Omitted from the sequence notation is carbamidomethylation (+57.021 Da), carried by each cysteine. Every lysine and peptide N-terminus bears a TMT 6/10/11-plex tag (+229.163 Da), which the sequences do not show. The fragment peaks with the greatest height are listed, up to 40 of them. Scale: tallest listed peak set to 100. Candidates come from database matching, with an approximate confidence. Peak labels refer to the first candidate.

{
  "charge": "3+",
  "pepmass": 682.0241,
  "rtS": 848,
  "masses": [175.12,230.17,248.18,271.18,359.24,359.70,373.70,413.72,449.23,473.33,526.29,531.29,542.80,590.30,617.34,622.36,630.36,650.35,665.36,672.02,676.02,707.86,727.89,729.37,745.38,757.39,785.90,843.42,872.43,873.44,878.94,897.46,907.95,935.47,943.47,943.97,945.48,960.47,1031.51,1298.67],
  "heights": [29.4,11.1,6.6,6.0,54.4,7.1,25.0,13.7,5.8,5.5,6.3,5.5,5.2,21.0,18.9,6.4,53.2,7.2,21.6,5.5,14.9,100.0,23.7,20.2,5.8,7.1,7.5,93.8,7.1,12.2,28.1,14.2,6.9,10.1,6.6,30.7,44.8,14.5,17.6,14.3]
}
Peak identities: 175.12 is y1; 359.24 is y3; 531.29 is y5; 630.36 is y6; 745.38 is y7; 873.44 is y9; 960.47 is y10; 1031.51 is y11; 1298.67 is y14; 727.89 is y15++; 872.43 is y18++; 590.30 is b4; 373.70 is b5++; 542.80 is b9++; 650.35 is b12++; 707.86 is b13++; 757.39 is b14++; 785.90 is b15++; 843.42 is b16++; 878.94 is b17++; 935.47 is b18++; 271.18 is y2-NH3; 729.37 is b5-NH3; 413.72 is b6-NH3++; 897.46 is b7-NH3; 449.23 is b7-NH3++; 676.02 is parent-H2O+++; 230.17 is whole tag
Rank 1: ASSDRPAVASGADVGDALR - near certain, 99%
PTMs: only the fixed ones
Calculated mass: 2043.0548 Da
Precursor mass error: -2.1 ppm
Explained intensity: 79%
Cleavages seen: 13 of 18
Organism: Chaetomium thermophilum

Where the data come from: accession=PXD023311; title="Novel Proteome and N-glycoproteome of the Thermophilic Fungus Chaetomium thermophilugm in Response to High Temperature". Species: Thermochaetoides thermophila. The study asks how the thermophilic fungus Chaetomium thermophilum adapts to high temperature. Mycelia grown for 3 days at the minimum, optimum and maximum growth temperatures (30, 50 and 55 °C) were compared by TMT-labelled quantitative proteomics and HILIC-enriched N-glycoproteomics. Sample conditions: strain: CGMCC 3.17990; material: mycelium; medium: CCM medium; time: 3 days growth; temperature: 30, 50 and 55 °C mixed in one TMT set; fraction: 10. The proteins were cleaved with trypsin. Fragmentation: HCD; instrument: Q Exactive Plus.